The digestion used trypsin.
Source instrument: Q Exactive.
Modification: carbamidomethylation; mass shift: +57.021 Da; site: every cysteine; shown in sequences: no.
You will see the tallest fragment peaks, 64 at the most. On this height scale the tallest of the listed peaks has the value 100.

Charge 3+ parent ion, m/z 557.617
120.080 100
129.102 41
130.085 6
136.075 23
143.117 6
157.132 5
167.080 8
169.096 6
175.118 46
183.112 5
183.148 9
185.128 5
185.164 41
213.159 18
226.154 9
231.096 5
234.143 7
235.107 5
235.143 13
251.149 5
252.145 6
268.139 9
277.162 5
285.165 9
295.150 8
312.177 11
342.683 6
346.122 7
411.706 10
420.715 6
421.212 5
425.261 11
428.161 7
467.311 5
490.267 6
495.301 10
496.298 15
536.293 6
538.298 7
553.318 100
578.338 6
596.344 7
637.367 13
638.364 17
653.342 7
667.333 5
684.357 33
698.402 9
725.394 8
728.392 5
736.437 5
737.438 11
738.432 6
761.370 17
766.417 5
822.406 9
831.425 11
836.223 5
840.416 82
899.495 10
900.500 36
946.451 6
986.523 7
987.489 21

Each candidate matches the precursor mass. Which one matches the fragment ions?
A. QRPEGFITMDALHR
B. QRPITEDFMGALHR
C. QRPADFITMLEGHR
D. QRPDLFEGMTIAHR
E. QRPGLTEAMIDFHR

QRPITEDFMGALHR, candidate B. Matching the b and y ions to the spectrum gives 5 for A, 17 for B, 3 for C, 5 for D and 3 for E.

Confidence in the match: high, 99%
Assigned peaks: 120.080 -> Imm-F; 157.132 -> int(AL-CO); 175.118 -> y1; 185.128 -> int(AL); 231.096 -> int(TE); 251.149 -> int(LH); 268.139 -> b2-NH3; 277.162 -> y5++; 285.165 -> b2; 295.150 -> y2-NH3; 312.177 -> y2; 342.683 -> y6++; 346.122 -> int(TED); 411.706 -> b7-H2O++; 420.715 -> b7++; 425.261 -> y3; 495.301 -> b4; 496.298 -> y4; 536.293 -> y5-NH3; 553.318 -> y5; 578.338 -> b5-H2O; 596.344 -> b5; 667.333 -> y6-NH3; 684.357 -> y6; 725.394 -> b6; 822.406 -> b7-H2O; 831.425 -> y7; 840.416 -> b7; 946.451 -> y8; 987.489 -> b8